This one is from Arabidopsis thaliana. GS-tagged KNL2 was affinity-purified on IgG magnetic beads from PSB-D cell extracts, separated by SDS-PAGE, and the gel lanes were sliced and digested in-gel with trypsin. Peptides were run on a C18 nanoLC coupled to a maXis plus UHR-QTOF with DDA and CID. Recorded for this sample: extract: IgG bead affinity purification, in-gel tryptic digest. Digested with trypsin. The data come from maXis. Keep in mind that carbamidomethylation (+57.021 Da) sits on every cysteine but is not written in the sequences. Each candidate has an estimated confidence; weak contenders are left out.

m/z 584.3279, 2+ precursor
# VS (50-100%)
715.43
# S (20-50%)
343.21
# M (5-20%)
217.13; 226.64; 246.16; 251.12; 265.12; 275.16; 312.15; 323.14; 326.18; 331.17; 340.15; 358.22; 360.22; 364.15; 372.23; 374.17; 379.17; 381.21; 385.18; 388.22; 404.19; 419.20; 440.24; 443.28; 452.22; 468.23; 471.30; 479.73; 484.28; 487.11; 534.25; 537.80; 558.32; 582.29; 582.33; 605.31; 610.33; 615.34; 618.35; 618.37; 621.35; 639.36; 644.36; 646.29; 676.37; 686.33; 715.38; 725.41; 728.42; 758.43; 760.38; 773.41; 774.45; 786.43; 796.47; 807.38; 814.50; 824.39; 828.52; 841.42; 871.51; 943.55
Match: [Gln->pyro-Glu]-QVEIPFKPAR
Assignment confidence: almost certain
PTMs: cyclisation to pyroglutamate on the N-terminus; Chemical formula: C55H86N14O14; Theoretical neutral mass: 1166.6448 Da; Precursor error: -3.0 ppm; Bond coverage: 6 of 9
Ion assignments:
246.16  y(2)
312.15  a(3)
326.18  y(3)-NH3
340.15  b(3)
343.21  y(3)
358.22  y(6)++
471.30  y(4)
618.37  y(5)
715.43  y(6)
828.52  y(7)